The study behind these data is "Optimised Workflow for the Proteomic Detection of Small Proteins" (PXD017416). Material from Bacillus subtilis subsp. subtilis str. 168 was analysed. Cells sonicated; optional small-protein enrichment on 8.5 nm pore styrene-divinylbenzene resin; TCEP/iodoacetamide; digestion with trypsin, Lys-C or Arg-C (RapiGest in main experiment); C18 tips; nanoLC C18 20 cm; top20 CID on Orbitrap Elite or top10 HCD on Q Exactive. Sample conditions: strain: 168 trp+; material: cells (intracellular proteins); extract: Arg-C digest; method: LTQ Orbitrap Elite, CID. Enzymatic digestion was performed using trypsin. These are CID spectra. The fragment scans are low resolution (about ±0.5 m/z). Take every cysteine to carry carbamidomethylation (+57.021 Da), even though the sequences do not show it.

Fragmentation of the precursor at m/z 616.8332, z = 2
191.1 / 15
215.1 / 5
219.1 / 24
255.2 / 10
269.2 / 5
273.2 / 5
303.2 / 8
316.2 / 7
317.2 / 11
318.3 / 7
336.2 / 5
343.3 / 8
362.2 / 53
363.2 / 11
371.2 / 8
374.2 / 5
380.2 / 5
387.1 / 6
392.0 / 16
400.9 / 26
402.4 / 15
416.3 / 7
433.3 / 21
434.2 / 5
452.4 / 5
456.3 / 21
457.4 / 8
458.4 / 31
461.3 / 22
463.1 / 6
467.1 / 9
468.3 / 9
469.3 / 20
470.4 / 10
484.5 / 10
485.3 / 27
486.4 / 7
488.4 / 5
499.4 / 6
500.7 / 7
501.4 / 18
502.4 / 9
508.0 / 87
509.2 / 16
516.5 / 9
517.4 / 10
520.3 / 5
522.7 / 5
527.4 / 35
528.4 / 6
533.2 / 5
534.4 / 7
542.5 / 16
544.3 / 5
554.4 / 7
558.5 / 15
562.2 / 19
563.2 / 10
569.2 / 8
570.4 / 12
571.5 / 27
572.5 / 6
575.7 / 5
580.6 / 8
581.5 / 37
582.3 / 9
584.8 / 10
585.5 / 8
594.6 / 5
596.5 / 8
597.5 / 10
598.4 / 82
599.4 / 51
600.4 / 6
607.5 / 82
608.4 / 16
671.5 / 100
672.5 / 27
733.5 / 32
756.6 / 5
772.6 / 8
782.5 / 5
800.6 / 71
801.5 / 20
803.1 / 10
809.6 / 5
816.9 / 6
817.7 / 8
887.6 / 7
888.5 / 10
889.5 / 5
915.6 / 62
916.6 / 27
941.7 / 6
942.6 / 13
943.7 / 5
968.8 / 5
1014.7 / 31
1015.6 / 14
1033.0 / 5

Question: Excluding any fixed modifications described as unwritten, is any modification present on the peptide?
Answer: No modifications to list.

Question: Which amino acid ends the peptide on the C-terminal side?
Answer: Arginine, symbol R.

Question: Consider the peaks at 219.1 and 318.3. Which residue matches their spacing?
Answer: The interval measures 99.2 and matches valine (V), residue mass 99.1.

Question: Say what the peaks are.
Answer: 303.2 y2, 416.3 y3, 517.4 y4, 671.5 y6, 800.6 y7, 400.9 y7++, 915.6 y8, 458.4 y8++, 1014.7 y9, 508.0 y9++, 581.5 y10++, 219.1 b2, 318.3 b3, 433.3 b4, 562.2 b5, 499.4 y4-H2O, 596.5 y5-H2O, 782.5 y7-H2O, 544.3 b5-H2O, 534.4 a5, 434.2 b4 iso1, 672.5 y6 iso1, 801.5 y7 iso1, 916.6 y8 iso1, 1015.6 y9 iso1

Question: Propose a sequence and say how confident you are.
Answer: AFVDEGPTLKR, probability 99%

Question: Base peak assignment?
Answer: The signal at m/z 671.5 corresponds to y6, namely the last 6 residues (GPTLKR), charge 1+.